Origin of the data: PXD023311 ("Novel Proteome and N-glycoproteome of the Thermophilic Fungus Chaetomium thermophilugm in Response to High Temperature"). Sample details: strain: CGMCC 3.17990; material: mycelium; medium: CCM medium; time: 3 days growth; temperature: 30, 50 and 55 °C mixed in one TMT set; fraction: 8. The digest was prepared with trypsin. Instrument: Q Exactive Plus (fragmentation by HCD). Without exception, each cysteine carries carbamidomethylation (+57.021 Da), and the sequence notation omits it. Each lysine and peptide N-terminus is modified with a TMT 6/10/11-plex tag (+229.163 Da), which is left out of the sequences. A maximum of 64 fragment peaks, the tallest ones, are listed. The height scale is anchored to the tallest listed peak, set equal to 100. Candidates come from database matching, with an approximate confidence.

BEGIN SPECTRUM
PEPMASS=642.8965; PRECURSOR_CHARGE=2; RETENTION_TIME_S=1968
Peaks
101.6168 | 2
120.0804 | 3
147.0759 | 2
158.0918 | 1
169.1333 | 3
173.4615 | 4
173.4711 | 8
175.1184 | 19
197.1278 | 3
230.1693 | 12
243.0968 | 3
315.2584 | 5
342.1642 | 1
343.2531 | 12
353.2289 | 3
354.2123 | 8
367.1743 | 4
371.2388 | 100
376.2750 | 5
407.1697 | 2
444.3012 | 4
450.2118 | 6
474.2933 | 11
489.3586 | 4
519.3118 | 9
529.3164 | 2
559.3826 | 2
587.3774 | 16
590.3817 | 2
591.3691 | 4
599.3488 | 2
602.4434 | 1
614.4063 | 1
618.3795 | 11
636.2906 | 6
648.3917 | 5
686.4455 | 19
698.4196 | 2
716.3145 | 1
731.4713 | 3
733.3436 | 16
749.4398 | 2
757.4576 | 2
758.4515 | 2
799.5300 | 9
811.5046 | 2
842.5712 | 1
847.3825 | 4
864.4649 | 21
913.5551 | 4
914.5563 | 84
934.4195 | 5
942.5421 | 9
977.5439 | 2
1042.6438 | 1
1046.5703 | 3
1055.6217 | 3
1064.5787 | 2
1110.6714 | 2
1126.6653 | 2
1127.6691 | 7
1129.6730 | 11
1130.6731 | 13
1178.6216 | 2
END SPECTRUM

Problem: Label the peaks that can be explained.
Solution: 175.12 [y1] | 371.24 [y3] | 599.35 [y5] | 698.42 [y6] | 811.50 [y7] | 942.54 [y8] | 343.25 [b1] | 474.29 [b2] | 587.38 [b3] | 686.45 [b4] | 799.53 [b5] | 914.56 [b6] | 1110.67 [b8] | 158.09 [y1-NH3] | 353.23 [y3-H2O] | 354.21 [y3-NH3] | 315.26 [a1] | 559.38 [a3] | 169.13 [internal PV-CO] | 197.13 [internal PV] | 230.17 [whole tag]

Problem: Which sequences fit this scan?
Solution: LMLVLDPVR [very high, 99%]

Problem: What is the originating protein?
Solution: glutamine--tRNA ligase (CTHT_0030930, G0S470, Chaetomium thermophilum), residues 428 to 436.